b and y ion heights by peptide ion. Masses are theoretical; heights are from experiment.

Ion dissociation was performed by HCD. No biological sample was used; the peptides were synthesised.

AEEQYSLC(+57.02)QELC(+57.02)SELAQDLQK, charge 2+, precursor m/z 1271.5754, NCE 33
picco 201.0870 int. 48 "b2"
picco 330.1296 int. 91 "b3"
picco 702.3781 int. 69 "y6"
picco 1191.5674 int. 100 "y10"

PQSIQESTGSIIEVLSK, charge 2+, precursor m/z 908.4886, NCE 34
picco 147.1128 int. 27 "y1"
picco 226.1186 int. 100 "b2"
picco 234.1448 int. 44 "y2"
picco 313.1506 int. 87 "b3"
picco 347.2289 int. 40 "y3"
picco 426.2347 int. 39 "b4"
picco 446.2973 int. 27 "y4"
picco 554.2933 int. 12 "b5"
picco 575.3399 int. 28 "y5"
picco 683.3359 int. 16 "b6"
picco 688.4240 int. 18 "y6"
picco 770.3679 int. 9 "b7"
picco 928.4371 int. 11 "b9"
picco 945.5615 int. 15 "y9"
picco 1015.4691 int. 9 "b10"
picco 1046.6093 int. 18 "y10"
picco 1128.5531 int. 16 "b11"
picco 1133.6412 int. 33 "y11"
picco 1241.6372 int. 6 "b12"
picco 1262.6838 int. 46 "y12"
picco 1370.6798 int. 10 "b13"
picco 1390.7424 int. 33 "y13"
picco 1469.7482 int. 4 "b14"
picco 1503.8264 int. 10 "y14"
picco 1590.8585 int. 32 "y15"

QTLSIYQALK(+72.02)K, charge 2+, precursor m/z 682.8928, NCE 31
picco 147.1128 int. 55 "y1"
picco 230.1135 int. 42 "b2"
picco 330.2080 int. 5 "y5^2+"
picco 343.1976 int. 26 "b3"
picco 347.2289 int. 71 "y2"
picco 430.2296 int. 16 "b4"
picco 460.3130 int. 38 "y3"
picco 531.3501 int. 42 "y4"
picco 568.3397 int. 2 "y9^2+"
picco 659.4086 int. 28 "y5"
picco 706.3770 int. 4 "b6"
picco 822.4720 int. 100 "y6"
picco 834.4356 int. 3 "b7"
picco 905.4727 int. 8 "b8"
picco 935.5560 int. 31 "y7"
picco 1022.5881 int. 63 "y8"
picco 1135.6721 int. 26 "y9"
picco 1236.7198 int. 5 "y10"